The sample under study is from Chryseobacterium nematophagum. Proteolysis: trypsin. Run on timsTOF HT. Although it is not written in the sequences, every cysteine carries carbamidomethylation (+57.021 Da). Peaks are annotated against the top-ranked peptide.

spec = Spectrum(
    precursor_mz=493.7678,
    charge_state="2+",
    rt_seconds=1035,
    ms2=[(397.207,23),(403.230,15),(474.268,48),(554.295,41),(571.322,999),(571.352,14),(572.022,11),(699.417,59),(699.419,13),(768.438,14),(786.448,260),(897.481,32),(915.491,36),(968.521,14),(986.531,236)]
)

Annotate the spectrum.
int. PALD 397.207, y3 403.230, y4 474.268, y5-NH3 554.295, y5 571.322, y6 699.417, y7-H2O 768.438, y7 786.448, y8-H2O 897.481, y8 915.491, precursor 986.531

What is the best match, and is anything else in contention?
AESKPALDR
Match probability: 0.99

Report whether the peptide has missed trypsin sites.
Zero.

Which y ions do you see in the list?
y3, y4, y5, y6, y7 and y8.